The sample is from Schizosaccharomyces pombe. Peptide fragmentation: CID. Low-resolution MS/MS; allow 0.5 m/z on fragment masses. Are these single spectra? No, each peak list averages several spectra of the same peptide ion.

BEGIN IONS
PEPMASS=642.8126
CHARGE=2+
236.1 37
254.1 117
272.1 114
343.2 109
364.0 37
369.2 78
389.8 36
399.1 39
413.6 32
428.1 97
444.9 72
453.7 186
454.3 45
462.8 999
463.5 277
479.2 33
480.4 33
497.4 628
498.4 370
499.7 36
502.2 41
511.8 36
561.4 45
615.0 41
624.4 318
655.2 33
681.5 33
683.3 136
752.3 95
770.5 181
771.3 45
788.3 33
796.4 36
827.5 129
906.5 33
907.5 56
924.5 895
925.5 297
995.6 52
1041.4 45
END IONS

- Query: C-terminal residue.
  Lysine (K)

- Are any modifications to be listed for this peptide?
  None.

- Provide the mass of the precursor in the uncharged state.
  The calculation (m/z − 1.00728) × 2 returns 1283.611 Da.

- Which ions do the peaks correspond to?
  - b3-H2O, 272.1
- b4-H2O, 343.2
- y9-H2O²⁺, 453.7
- y9²⁺, 462.8
- y4-NH3, 480.4
- y4, 497.4
- y6, 683.3
- y7, 770.5
- b9, 788.3
- y8, 827.5
- y9-H2O, 906.5
- y9-NH3, 907.5
- y9, 924.5
- y9 M+1, 925.5
- y10, 995.6
- b11, 1041.4

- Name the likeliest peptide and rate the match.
  1. DSSAPGSGEPRPK, 99%

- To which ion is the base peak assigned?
  m/z 462.8 represents y9²⁺, namely the last 9 residues (PGSGEPRPK), charge 2+.

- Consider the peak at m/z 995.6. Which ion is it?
  It is y10 at m/z 995.6: the last 10 residues (APGSGEPRPK), charge 1+.

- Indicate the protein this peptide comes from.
  Valine--tRNA ligase (vas2, O75005), residues 13 to 25.